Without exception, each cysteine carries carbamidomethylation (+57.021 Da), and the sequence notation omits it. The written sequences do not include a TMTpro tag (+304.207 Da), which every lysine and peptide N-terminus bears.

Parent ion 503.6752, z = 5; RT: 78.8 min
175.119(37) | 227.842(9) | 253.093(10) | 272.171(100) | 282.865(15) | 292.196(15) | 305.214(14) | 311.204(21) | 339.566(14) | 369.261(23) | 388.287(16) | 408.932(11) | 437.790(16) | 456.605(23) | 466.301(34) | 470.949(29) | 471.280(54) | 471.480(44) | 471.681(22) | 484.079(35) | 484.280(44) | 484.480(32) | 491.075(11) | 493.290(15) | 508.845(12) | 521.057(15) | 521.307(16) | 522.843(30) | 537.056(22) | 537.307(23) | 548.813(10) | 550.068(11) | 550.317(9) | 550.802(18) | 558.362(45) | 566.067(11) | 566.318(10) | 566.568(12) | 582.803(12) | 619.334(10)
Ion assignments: y1 +R 175.119, y2 +P 272.171, b1 2+ +K 369.261, b2 2+ +H 437.790, b2 3+ 292.196, b3 2+ +G 466.301, b3 3+ 311.204, b4 2+ +L 522.843, b5 2+ +A 558.362, b7 3+ +HD 456.605, y7-H3PO4 2+ 582.803, prec-H3PO4 5+ 484.079, internal HD 253.093, cleaved tag 305.214, prec-H3PO4 5+ M+1 484.280, prec-H3PO4 5+ M+2 484.480
First choice: KHGLAHDEM[Oxidation]KS[Phospho]PR
Assignment confidence: 99%
Modified residues: oxidation on M9 and phosphorylation on S11
Calculated monoisotopic mass: 2513.3396 Da
Error: +0.0 ppm
Explained intensity: 54%
Bonds covered: 8 of 12
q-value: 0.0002
Measured neutral mass: 2513.340 Da
Order taken from the database: H6-D7, E8-S11

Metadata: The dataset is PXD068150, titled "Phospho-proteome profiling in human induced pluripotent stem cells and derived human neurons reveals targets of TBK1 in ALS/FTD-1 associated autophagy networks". Species sampled: Homo sapiens. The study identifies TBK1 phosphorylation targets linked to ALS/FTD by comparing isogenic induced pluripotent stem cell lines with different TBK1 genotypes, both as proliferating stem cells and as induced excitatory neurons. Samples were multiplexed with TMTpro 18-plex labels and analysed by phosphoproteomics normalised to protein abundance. Sample details: method: TMTpro 18-plex, Orbitrap HCD MS2. Proteins were proteolysed with trypsin. The data were collected using HCD fragmentation.